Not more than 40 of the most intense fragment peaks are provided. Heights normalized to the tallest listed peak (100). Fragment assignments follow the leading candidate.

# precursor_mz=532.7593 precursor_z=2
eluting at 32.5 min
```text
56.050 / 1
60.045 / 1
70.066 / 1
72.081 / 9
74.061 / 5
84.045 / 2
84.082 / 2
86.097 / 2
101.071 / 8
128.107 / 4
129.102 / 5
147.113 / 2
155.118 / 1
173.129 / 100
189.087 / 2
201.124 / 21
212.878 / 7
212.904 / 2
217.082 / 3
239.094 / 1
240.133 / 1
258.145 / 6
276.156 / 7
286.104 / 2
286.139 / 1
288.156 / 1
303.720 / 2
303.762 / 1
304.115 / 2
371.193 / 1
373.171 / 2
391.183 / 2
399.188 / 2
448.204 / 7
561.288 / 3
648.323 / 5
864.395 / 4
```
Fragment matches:
147.113 y1 +K
276.156 y2 +E
391.183 y3 +D
448.204 y4 +G
561.288 y5 +L
648.323 y6 +S
864.395 y8 +SE
201.124 b2 +TV
288.156 b3 +S
129.102 y1-H2O
258.145 y2-H2O
373.171 y3-H2O
399.188 b4-H2O
74.061 a1
173.129 a2
189.087 SE-CO internal
217.082 SE internal
286.104 SES-H2O internal
286.139 LGD internal
304.115 SES internal
60.045 Imm-S
72.081 Imm-V
84.045 Imm-E-H2O
84.082 Imm-K-NH3
86.097 Imm-L/I
First choice: TVSESLGDEK (99%)
Modifications: none
Calculated monoisotopic mass: 1063.5033 Da
Intensity explained: 87%
Protein match: Adenylosuccinate lyase (R53137_KAKDMLNK_00058, A0ABN9YIQ0)
Location: 76-85
Species: Fructobacillus tropaeoli
Precursor neutral mass: 1063.504 Da
Order not fixed by the main ion series: T1-V2

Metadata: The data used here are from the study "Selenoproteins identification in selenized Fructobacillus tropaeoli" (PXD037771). Biological source: Fructobacillus tropaeoli. Sample conditions: strain: CRL 2034; material: cell-free extract; medium: MRSf; time: 24 h growth; extract: size-exclusion chromatography selenium peak fraction, trypsin digest. The digestion used trypsin. Mass spectrometer Q Exactive HF, fragmentation HCD.